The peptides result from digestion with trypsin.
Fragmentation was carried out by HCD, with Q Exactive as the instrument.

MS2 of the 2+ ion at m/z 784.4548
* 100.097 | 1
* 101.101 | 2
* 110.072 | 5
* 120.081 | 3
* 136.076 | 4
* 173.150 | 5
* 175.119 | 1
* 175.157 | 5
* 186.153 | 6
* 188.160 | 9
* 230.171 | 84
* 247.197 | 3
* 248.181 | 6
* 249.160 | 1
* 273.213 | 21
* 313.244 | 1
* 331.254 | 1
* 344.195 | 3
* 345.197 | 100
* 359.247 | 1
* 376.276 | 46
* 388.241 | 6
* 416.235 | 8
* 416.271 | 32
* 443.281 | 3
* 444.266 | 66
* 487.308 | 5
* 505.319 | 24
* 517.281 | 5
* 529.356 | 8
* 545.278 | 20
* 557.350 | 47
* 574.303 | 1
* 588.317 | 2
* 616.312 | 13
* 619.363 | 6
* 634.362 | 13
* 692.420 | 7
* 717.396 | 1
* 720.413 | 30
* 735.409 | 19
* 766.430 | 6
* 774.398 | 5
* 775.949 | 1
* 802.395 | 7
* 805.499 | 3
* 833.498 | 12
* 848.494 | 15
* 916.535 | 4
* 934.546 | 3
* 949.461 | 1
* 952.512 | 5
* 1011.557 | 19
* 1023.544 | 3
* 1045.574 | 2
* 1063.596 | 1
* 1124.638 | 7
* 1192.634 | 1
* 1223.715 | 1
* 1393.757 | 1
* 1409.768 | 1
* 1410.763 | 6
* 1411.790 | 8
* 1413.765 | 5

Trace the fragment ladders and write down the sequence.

The precursor appears at m/z 784.4548 with charge 2+; its neutral mass is 1566.895 Da.

y series, C-terminal residue first, counted from water plus a proton (19.018):
y1 376.276: +357.258 = K(+229.16)
y2 505.319: +129.043 = E
y3 634.362: +129.043 = E
y4 735.409: +101.047 = T
y5 848.494: +113.085 = L/I
y6 1011.557: +163.063 = Y
y7 1124.638: +113.081 = L/I
y8 1223.715: +99.077 = V
From the final y ion to the whole peptide (MH+): 344.19 = D with the terminal +229.16

b series, read from the N-terminus, starting from a proton (1.007):
b1 345.197: +344.190 = D with the terminal +229.16
b2 444.266: +99.069 = V
b3 557.350: +113.084 = L/I
b4 720.413: +163.063 = Y
b5 833.498: +113.085 = L/I
b6 934.546: +101.048 = T
b7 1063.596: +129.050 = E
b8 1192.634: +129.038 = E
From the last b ion to the whole peptide (MH+ - H2O): 357.26 = K(+229.16)

The sequence assigned to this spectrum is [TMT6plex]-DVIYLTEEK[TMT6plex], and its computed mass is 1566.891 Da. The masses do not tell L from I, so that choice is not read from the ladders.

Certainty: 99%
Explained peaks: {"136.08": "Y immonium", "230.17": "intact tag", "345.20": "b(1)", "359.25": "y(1)-NH3", "376.28": "y(1)", "416.24": "y(5)-NH3^2", "416.27": "a(2)", "444.27": "b(2)", "487.31": "y(2)-H2O", "505.32": "y(2)", "529.36": "a(3)", "557.35": "b(3)", "634.36": "y(3)", "692.42": "a(4)", "717.40": "y(4)-H2O", "720.41": "b(4)", "735.41": "y(4)", "805.50": "a(5)", "833.50": "b(5)", "848.49": "y(5)", "916.54": "b(6)-H2O", "934.55": "b(6)", "1011.56": "y(6)", "1045.57": "b(7)-H2O", "1063.60": "b(7)", "1124.64": "y(7)", "1192.63": "b(8)", "1223.72": "y(8)"}